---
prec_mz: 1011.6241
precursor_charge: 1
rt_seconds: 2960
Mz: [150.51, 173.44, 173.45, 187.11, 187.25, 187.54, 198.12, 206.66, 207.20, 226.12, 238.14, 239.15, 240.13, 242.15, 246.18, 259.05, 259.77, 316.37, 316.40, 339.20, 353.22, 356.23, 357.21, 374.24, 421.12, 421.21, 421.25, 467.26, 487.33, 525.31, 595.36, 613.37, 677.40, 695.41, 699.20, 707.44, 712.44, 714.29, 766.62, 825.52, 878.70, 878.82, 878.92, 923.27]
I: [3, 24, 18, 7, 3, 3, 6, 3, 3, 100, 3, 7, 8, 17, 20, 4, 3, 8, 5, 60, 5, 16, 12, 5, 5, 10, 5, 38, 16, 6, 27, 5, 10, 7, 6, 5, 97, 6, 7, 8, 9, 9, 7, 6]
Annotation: b2 = 187.11; y2 = 246.18; int IPQ = 339.20; y3-18 = 356.23; y3 = 374.24; int PQIQ = 467.26; y4 = 487.33; b5 = 525.31; int PQIQK = 595.36; y6-17 = 695.41; y6 = 712.44; y7 = 825.52
Suggested sequence: SVIPQIQKV 99%
Formula: C46H82N12O13
Mass error: +4.3 ppm
Organism: Homo sapiens

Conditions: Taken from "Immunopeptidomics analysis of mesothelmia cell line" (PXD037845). In terms of species, the sample is from Homo sapiens. Proteolytic digestion was not part of the sample preparation. Tandem mass spectra were obtained on Orbitrap Fusion.